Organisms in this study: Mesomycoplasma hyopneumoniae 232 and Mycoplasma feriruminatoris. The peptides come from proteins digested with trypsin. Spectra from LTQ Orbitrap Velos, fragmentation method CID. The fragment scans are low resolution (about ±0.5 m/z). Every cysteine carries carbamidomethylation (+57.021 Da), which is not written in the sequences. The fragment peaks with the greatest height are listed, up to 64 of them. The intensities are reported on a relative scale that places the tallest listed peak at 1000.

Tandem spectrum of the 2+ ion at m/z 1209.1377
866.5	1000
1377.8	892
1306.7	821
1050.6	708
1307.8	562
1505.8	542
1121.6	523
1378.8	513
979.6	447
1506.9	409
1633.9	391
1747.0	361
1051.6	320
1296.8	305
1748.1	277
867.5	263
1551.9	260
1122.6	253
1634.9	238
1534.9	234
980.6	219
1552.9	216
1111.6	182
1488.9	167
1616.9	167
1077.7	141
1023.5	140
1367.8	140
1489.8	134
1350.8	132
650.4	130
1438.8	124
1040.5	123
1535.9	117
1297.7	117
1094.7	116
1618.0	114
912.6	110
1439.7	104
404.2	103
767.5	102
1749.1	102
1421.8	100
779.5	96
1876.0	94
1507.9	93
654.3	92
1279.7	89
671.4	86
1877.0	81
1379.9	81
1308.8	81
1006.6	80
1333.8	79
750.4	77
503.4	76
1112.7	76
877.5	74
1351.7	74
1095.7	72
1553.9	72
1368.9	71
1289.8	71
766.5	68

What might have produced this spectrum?
INVNTELQQANAAAISEFVLSGK
Probability: 0.99
Could also be: none close

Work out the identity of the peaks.
404.2	y4
503.4	y5
650.4	y6
654.3	b6-NH3
671.4	b6
766.5	b7-H2O
767.5	b7-NH3
779.5	y7
866.5	y8
867.5	y8 13C
912.6	b8
979.6	y9
980.6	y9 13C
1023.5	b9-NH3
1040.5	b9
1050.6	y10
1051.6	y10 13C
1094.7	b10-NH3
1111.6	b10
1112.7	b10 13C
1121.6	y11
1122.6	y11 13C
1279.7	b12-NH3
1289.8	y13-NH3
1296.8	b12
1297.7	b12 13C
1306.7	y13
1307.8	y13 13C
1367.8	b13
1368.9	b13 13C
1377.8	y14
1378.8	y14 13C
1438.8	b14
1439.7	b14 13C
1488.9	y15-NH3
1489.8	y15-NH3 13C
1505.8	y15
1506.9	y15 13C
1534.9	b15-NH3
1535.9	b15-NH3 13C
1551.9	b15
1552.9	b15 13C
1616.9	y16-NH3
1618.0	y16-NH3 13C
1633.9	y16
1634.9	y16 13C
1747.0	y17
1748.1	y17 13C
1876.0	y18
1877.0	y18 13C

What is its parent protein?
Fructose-bisphosphate aldolase (fba, Q602D6, Mesomycoplasma hyopneumoniae), residues 228 to 250.

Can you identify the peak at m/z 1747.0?
The peak at m/z 1747.0 is y17: the last 17 residues (LQQANAAAISEFVLSGK), charge 1+.

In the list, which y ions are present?
y4, y5, y6, y7, y8, y9, y10, y11, y13, y14, y15, y16, y17 and y18.